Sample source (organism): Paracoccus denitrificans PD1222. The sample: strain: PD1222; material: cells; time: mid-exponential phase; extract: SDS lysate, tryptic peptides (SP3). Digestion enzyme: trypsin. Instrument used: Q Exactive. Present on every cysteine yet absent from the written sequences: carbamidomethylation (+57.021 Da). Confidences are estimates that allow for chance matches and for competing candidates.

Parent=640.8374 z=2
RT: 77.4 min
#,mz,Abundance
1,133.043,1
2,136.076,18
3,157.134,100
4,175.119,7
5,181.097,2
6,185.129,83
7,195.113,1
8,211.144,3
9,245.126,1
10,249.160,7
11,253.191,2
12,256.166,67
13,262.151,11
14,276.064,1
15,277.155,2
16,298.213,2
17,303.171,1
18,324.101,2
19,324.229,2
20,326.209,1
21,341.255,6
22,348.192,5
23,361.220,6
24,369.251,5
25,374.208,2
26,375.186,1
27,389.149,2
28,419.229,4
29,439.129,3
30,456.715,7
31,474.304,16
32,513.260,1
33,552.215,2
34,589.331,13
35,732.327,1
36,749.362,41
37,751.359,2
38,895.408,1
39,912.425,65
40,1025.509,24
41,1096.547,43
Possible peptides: {"AIALYCDLVSR": "very strong"}
Modified residues: only the fixed ones | Elemental formula: C56H93N15O17S | Calculated mass: 1279.6595 Da | Explained intensity: 96% | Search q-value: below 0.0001 | Protein's organism: Paracoccus denitrificans | Measured neutral mass: 1279.660 Da
Fragment annotation:
| m/z | ion |
|---|---|
| 133.04 | imm C(cam) |
| 136.08 | imm Y |
| 157.13 | a2 |
| 175.12 | y1 |
| 185.13 | b2 |
| 245.13 | y2-17 |
| 249.16 | int. LY-28 |
| 256.17 | b3 |
| 262.15 | y2 |
| 276.06 | int. CD |
| 277.16 | int. LY |
| 298.21 | int. IAL |
| 324.10 | int. YC |
| 341.26 | a4 |
| 348.19 | int. ALY |
| 361.22 | y3 |
| 369.25 | b4 |
| 375.19 | y6(2+) |
| 389.15 | int. CDL |
| 439.13 | int. YCD |
| 456.72 | y7(2+) |
| 474.30 | y4 |
| 513.26 | y8(2+) |
| 552.22 | int. LYCD |
| 589.33 | y5 |
| 749.36 | y6 |
| 912.43 | y7 |
| 1025.51 | y8 |
| 1096.55 | y9 |